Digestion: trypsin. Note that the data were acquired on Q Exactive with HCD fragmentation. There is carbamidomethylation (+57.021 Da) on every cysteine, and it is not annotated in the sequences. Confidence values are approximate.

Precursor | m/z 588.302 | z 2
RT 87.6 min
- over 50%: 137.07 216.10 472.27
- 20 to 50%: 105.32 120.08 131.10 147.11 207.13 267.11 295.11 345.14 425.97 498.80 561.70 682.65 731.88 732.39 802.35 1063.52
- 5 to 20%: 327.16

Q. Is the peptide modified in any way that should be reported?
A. Yes. Modification(s): oxidation on M5.

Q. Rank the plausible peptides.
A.
  TNEVM[Oxidation]IPVEK | 0.99

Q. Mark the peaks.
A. 147.11: y1, 216.10: b2, 345.14: b3, 472.27: y4, 732.39: y6

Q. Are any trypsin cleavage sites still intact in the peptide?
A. Zero missed sites.

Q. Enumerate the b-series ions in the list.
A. b2 and b3.

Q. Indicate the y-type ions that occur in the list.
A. y1, y4 and y6.